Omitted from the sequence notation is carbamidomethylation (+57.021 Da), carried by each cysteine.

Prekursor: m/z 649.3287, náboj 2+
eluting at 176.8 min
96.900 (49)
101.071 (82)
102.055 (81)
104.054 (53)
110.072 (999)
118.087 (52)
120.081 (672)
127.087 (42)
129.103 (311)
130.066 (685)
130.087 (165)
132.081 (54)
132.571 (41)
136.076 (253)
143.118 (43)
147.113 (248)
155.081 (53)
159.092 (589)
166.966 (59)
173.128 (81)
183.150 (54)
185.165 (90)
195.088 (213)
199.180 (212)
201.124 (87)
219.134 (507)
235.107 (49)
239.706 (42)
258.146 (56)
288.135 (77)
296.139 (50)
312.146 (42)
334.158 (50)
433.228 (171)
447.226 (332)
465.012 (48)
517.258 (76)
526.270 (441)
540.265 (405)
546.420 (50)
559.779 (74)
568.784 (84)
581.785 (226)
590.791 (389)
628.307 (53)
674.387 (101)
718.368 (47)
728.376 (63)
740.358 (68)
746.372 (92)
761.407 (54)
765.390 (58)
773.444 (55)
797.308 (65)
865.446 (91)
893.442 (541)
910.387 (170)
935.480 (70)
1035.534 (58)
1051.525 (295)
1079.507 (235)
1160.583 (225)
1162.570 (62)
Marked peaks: 118.087 is y1 +V, 219.134 is y2 +T, 1160.583 is y9, 195.088 is b2 +HG, 296.139 is b3 +T, 746.372 is b6 +RFF, 893.442 is b7 +F, 447.226 is b7++, 1079.507 is b8 +W, 540.265 is b8++, 590.791 is b9++ +T, 201.124 is y2-H2O, 728.376 is b6-H2O, 1162.570 is b9-H2O, 581.785 is b9-H2O++, 865.446 is a7, 1051.525 is a8, 288.135 is internal-WT, 334.158 is internal-FW, 110.072 is imm(H), 120.081 is imm(F), 159.092 is imm(W)
Hits:
* HGTRFFFWTV, almost certain
Matched intensity: 58%; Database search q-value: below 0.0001; Protein match: NADH dehydrogenase [ubiquinone] 1 alpha subcomplex subunit 8 (Ndufa8, Q9DCJ5); Organism: Mus musculus; Stretches of unproven order: R4-F6

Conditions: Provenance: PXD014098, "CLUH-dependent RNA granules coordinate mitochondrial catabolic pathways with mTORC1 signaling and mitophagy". Sample from Mus musculus. Sample conditions: material: primary hepatocytes; genotype: liver-specific Cluh knockout. Protein digestion was performed with trypsin. Instrument and fragmentation method: Q Exactive, HCD.